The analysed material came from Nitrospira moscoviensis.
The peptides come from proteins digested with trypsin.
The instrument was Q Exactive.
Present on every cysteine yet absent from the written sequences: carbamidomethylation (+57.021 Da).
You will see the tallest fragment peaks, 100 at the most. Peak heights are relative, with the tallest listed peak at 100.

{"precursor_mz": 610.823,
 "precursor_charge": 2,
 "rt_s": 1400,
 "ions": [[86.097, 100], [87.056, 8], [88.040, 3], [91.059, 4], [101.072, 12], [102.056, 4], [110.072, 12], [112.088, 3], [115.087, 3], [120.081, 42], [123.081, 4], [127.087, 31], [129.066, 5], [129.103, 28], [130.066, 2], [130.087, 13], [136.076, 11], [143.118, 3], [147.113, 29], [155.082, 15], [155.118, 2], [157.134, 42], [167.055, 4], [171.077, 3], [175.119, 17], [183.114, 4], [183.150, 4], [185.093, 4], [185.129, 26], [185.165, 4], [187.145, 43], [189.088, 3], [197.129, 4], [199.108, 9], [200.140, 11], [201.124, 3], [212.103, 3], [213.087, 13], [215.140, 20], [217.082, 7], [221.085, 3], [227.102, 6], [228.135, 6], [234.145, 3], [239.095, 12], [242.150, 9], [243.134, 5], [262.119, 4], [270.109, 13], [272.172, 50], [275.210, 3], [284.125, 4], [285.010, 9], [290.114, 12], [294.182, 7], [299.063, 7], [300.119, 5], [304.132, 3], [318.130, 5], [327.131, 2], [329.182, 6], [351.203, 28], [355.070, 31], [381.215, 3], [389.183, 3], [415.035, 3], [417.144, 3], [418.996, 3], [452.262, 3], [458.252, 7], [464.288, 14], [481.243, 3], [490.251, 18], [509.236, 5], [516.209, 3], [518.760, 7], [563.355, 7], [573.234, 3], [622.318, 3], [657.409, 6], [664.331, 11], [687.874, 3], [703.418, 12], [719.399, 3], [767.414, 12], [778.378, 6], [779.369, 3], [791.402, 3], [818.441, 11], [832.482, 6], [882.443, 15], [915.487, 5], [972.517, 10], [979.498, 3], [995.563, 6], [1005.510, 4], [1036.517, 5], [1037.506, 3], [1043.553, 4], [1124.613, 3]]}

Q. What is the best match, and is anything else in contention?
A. LAGPDGM[Oxidation]VIGFK
How sure: 0.99

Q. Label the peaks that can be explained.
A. 86.097 is imm. L/I, 88.040 is imm. D, 120.081 is imm. F, 129.103 is y(1)-H2O, 130.087 is y(1)-NH3, 147.113 is y(1), 157.134 is a(2), 185.129 is b(2), 242.150 is b(3), 270.109 is int. GPD, 294.182 is y(2), 304.132 is int. GM[Oxidation]V, 327.131 is int. GPDG, 351.203 is y(3), 417.144 is int. PDGM[Oxidation], 458.252 is y(9)-CH4SO++, 464.288 is y(4), 481.243 is y(9)-H2O++, 490.251 is y(9)++, 516.209 is int. PDGM[Oxidation]V, 518.760 is y(10)++, 563.355 is y(5), 703.418 is y(7)-CH4SO, 767.414 is y(7), 818.441 is y(8)-CH4SO, 882.443 is y(8), 972.517 is y(10)-CH4SO, 979.498 is y(9), 1036.517 is y(10), 1043.553 is y(11)-CH4SO